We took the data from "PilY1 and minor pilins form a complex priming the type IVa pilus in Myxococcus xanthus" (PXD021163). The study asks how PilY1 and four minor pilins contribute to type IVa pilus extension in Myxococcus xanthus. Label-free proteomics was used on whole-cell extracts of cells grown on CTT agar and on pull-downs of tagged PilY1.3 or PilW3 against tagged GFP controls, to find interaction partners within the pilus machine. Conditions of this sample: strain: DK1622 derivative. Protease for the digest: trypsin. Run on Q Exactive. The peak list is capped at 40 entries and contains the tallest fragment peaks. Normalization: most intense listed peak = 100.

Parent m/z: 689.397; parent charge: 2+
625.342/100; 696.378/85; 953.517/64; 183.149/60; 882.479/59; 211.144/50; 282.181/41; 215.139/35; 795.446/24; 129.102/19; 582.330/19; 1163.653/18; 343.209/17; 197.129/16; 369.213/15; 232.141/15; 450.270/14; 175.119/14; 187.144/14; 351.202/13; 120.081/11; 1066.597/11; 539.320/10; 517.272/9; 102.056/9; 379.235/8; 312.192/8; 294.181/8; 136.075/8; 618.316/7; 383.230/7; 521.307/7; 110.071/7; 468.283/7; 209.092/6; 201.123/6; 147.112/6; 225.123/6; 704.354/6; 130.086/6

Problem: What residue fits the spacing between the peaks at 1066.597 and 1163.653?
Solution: The separation is 97.056, consistent with proline (P) at residue mass 97.053.

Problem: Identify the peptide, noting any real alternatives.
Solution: LTPLASVAPGQPAR, probability 99%

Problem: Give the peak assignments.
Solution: 625.342 -> y6, 696.378 -> y7, 953.517 -> y10, 183.149 -> int PL-28, 882.479 -> y9, 211.144 -> int PL, 282.181 -> int PLA, 215.139 -> b2, 795.446 -> y8, 582.330 -> y12^2, 1163.653 -> y12, 343.209 -> y3, 197.129 -> b2-18, 369.213 -> int PLAS, 175.119 -> y1, 187.144 -> a2, 1066.597 -> y11, 539.320 -> int PLASVA, 312.192 -> b3, 294.181 -> b3-18, 383.230 -> int TPLA, 468.283 -> int PLASV

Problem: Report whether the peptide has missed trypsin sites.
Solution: Missed cleavages: none.

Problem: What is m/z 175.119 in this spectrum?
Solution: At m/z 175.119: y1, corresponding to the last residue (R), charge 1+.

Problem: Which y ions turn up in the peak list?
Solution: y1, y3, y6, y7, y8, y9, y10, y11 and y12.